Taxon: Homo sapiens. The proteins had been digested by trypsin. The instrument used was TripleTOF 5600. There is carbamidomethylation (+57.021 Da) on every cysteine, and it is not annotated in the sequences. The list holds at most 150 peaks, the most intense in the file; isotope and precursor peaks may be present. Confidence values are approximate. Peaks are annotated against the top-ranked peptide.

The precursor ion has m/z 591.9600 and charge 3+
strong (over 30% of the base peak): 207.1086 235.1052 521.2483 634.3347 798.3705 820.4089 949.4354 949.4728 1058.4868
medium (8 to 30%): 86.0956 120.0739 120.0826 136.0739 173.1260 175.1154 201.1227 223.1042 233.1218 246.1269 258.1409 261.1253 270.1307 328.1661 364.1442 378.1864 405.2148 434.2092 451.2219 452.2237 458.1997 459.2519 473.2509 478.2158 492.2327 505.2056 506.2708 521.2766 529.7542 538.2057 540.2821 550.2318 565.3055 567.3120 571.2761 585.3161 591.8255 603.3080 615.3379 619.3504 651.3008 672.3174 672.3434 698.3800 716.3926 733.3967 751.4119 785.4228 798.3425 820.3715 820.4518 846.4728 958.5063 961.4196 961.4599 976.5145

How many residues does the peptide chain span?
The peptide is 14 residues long.

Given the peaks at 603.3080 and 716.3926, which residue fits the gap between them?
Subtraction gives 113.0846, which matches the residue mass of leucine or isoleucine (L/I) (113.0841).

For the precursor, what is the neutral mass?
1772.858 Da, obtained as 3 × (m/z − 1.00728).

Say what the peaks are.
378.1864 is y(3) | 538.2057 is y(4) | 651.3008 is y(5) | 798.3705 is y(6) | 961.4196 is y(7) | 1058.4868 is y(8) | 258.1409 is b(2) | 603.3080 is b(5) | 716.3926 is b(6) | 976.5145 is b(8) | 698.3800 is b(6)-H2O | 958.5063 is b(8)-H2O | 521.2766 is internal-FIPY | 86.0956 is immonium L/I | 120.0826 is immonium F | 136.0739 is immonium Y

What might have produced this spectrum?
{"EKPTFIPYFICACK": 0.99}